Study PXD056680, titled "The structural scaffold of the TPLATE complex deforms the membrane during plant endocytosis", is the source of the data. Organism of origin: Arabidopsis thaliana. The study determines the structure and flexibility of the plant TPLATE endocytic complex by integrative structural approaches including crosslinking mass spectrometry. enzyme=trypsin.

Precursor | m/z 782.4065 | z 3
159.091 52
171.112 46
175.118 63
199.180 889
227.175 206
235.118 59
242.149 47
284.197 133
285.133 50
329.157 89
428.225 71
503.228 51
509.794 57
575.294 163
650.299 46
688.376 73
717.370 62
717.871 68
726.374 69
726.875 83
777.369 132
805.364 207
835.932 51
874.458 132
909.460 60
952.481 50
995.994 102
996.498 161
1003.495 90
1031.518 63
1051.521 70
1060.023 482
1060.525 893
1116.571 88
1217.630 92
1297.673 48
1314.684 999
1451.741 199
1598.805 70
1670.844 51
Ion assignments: {"immonium W": 159.091, "int. IG": 171.112, "y1": 175.118, "a2": 199.180, "b2": 227.175, "int. HP": 235.118, "int. IGA": 242.149, "b3": 284.197, "int. FH": 285.133, "y3": 329.157, "y4": 428.225, "y5": 575.294, "y6": 688.376, "y12-H2O 2+": 717.370, "y12-H2O 2+ isotope": 717.871, "y12 2+": 726.374, "y12 2+ isotope": 726.875, "y7": 874.458, "y16 2+": 952.481, "y17 2+": 995.994, "y17 2+ isotope": 996.498, "y8": 1003.495, "y19 2+": 1060.023, "y19 2+ isotope": 1060.525, "y10": 1217.630, "y11": 1314.684, "y12": 1451.741, "y13": 1598.805}
Call: LIGASSFAFHPTLEWIFVGD[Dehydrated]R
Assignment confidence: 0.85
Close rivals: anything else, probability 0.15
Formula: C113H161N27O28; Error: -1.2 ppm; Intensity explained: 86%; Backbone bonds with an ion: 15 of 20; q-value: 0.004